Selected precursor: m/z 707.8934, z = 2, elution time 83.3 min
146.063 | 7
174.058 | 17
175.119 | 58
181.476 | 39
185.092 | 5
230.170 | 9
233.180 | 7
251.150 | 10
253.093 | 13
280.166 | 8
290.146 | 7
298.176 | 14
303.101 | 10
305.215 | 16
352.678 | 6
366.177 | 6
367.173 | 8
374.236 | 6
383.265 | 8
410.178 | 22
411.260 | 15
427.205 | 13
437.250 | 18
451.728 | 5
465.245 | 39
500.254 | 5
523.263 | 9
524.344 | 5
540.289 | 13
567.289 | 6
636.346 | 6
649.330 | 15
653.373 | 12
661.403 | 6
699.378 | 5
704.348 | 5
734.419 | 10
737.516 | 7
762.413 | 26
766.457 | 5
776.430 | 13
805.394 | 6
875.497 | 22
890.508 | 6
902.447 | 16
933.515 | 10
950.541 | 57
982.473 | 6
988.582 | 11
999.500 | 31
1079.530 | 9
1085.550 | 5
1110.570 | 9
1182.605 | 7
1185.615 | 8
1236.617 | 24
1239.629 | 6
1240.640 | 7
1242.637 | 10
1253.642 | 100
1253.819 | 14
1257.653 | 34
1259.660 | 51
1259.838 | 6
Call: (+304.21)-C(+57.02)PSIILHDR
How sure: secure
Also possible: none close
Formula: C55[13C]7H104N16[15N]2O17S
Explained intensity: 44%
Order not shown by the fragments: P2-S3
Peak assignments: y1 175.12, int. PSI-H2O 280.17, y2 290.15, int. PSI 298.18, intact tag 305.22, int. LHD 366.18, y3-NH3 410.18, int. PSII 411.26, y3 427.21, a1 437.25, b1 465.25, y4-NH3 523.26, int. PSIIL 524.34, y4 540.29, y5-NH3 636.35, b3 649.33, y5 653.37, int. PSIILH 661.40, prec-NH3++ 699.38, a4 734.42, b4 762.41, y6 766.46, b5 875.50, y8-NH3 933.52, y8 950.54, b6 988.58

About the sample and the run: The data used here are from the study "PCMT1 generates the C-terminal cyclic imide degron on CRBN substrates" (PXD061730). The study covers Homo sapiens and Mus musculus. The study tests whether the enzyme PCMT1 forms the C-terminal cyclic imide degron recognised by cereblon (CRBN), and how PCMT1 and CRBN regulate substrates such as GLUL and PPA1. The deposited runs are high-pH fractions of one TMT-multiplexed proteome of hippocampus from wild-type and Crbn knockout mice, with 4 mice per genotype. Experimental condition: run type: fraction series; material: hippocampus; tmt channels: wild type and Crbn knockout mice (4 each); fraction: 10. Proteolysis was carried out with trypsin. The fragmentation method was HCD, and the measurements were made on Orbitrap Eclipse.